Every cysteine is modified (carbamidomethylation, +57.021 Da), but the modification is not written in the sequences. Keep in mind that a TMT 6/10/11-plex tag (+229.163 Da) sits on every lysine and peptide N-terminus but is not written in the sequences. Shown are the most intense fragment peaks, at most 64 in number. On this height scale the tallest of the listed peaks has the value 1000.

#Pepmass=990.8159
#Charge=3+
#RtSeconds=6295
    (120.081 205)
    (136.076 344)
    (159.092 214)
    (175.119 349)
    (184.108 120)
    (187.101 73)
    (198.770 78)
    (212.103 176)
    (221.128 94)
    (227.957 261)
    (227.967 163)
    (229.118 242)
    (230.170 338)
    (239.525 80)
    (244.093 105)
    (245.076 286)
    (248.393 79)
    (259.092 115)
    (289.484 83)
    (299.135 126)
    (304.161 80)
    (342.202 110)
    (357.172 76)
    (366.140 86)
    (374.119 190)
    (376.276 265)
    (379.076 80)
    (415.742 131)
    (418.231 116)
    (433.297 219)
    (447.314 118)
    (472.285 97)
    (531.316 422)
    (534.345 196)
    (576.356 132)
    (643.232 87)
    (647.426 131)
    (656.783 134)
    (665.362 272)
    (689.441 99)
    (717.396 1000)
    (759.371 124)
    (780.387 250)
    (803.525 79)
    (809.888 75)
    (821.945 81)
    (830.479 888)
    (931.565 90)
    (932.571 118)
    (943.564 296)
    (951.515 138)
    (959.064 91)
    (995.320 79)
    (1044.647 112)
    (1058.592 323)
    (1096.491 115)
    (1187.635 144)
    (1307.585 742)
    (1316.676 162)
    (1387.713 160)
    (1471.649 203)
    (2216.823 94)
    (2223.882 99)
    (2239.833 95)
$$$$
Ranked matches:
1) GMLWLLDEEAIYPNSNDDTFLER (confidence 0.99)
Elemental formula: C130[13C]4H201N30[15N]O43S
Theoretical neutral mass: 2969.4320 Da
Precursor mass error: -2.1 ppm
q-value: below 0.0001
Protein: Myosin heavy chain-like, isoform B (Mhcl, Q8INC3)
Position in protein: 1032-1054
Observed mass: 2969.426 Da
Fragment annotation: y_1 at 175.119; y_2 at 304.161; y_5 at 665.362; y_6 at 780.387; y_9 at 1096.491; y_11 at 1307.585; b_2 at 418.231; b_3 at 531.316; b_4 at 717.396; b_5 at 830.479; b_6 at 943.564; b_7 at 1058.592; b_8 at 1187.635; b_9 at 1316.676; b_10 at 1387.713; internal PN-28 at 184.108; internal PN at 212.103; internal LD at 229.118; internal DE at 245.076; internal EE at 259.092; internal PNS at 299.135; internal LLD at 342.202; internal DEE at 374.119; internal PNSNDD at 643.232; immonium F at 120.081; immonium Y at 136.076; immonium W at 159.092; cleaved tag at 230.170

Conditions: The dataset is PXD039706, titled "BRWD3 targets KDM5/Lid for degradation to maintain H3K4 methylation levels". Sample origin: Drosophila melanogaster. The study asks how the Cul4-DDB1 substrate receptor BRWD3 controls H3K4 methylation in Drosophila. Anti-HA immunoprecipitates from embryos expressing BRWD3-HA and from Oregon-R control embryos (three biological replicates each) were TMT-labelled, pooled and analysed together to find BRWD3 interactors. Sample details: material: embryos; time: 18-24 h after egg laying; extract: anti-HA immunoprecipitation; mixed conditions: BRWD3-HA IP and Oregon-R control IP, 3 replicates each. Cleaved with trypsin. MS2 spectra: HCD, acquired on Orbitrap Fusion.